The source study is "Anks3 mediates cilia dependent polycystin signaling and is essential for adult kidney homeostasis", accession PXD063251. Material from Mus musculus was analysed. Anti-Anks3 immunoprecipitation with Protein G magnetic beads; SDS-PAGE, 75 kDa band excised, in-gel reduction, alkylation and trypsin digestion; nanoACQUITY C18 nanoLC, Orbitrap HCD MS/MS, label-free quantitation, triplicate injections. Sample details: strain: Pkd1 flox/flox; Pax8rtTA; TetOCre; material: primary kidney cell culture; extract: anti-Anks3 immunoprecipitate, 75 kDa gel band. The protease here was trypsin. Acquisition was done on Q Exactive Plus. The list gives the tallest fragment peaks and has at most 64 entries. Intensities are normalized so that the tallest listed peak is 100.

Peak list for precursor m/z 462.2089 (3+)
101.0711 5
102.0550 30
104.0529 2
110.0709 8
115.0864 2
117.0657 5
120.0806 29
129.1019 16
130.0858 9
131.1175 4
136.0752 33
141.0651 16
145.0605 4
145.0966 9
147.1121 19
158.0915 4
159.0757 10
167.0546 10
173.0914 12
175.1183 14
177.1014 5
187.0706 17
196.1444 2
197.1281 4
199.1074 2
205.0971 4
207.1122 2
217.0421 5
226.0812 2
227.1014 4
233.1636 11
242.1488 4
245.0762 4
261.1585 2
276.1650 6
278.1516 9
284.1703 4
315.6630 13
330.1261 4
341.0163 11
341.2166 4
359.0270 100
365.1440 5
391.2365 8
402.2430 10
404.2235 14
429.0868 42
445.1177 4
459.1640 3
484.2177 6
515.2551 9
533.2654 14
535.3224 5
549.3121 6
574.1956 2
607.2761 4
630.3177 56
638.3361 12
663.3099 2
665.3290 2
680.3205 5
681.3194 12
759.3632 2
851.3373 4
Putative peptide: SGYGFNEPEQTR [very strong]
Modified residues: none | Share of listed intensity explained: 35% | Order not shown by the fragments: S1-G2, Y3-G4, F5-N6
Ions assigned:
* 630.3177 = y5
* 136.0752 = Y immonium
* 102.0550 = E immonium
* 120.0806 = F immonium
* 404.2235 = y3
* 533.2654 = y4
* 175.1183 = y1
* 315.6630 = y5^2
* 515.2551 = y4-18
* 276.1650 = y2
* 101.0711 = Q immonium
* 117.0657 = a2
* 365.1440 = b4
* 158.0915 = y1-17
* 145.0605 = b2
* 759.3632 = y6